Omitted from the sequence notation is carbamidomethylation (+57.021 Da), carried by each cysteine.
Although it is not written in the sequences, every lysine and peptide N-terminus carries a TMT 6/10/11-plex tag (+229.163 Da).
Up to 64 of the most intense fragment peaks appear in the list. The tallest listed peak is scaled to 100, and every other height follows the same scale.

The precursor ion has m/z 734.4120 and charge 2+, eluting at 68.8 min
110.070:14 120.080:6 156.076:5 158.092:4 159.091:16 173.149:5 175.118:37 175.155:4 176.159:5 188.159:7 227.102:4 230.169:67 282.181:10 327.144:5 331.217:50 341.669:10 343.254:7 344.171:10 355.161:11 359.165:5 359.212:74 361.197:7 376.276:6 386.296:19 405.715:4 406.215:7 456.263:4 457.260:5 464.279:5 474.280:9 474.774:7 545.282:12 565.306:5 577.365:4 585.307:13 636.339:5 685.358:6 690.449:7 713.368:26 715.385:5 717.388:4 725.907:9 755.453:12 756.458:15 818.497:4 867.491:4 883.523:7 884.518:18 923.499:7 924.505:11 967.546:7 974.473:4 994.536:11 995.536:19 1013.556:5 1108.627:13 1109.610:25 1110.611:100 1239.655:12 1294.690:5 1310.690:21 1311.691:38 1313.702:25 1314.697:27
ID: EPEQPLALWR
Confidence in the match: firm
Molecular formula: C65[13C]4H107N16[15N]O18
Precursor error: +0.7 ppm
Share of listed intensity explained: 45%
Bonds covered: 8 of 9
From protein: Lysophosphatidylcholine acyltransferase 1 (Lpcat1, Q3TFD2)
Organism: Mus musculus
Order not fixed by the main ion series: P5-L6
What each peak is: {"y1-17": 158.092, "imm. W": 159.091, "y1": 175.118, "whole tag": 230.169, "internal PLA": 282.181, "a1": 331.217, "y2-17": 344.171, "internal PEQ": 355.161, "b1": 359.212, "y2": 361.197, "b2": 456.263, "y3": 474.280, "b3": 585.307, "b4": 713.368, "y6": 755.453, "b6": 923.499, "b7": 994.536, "y8-17": 995.536, "y9": 1109.610}

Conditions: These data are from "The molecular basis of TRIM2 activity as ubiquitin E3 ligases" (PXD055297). The study's record names Homo sapiens and Mus musculus. The sample: method: TMT isobaric labelling, high pH reversed-phase fractionation, nanoLC-MS/MS DDA; fraction: fraction 10. The enzyme used for digestion was trypsin. Frag. method: HCD.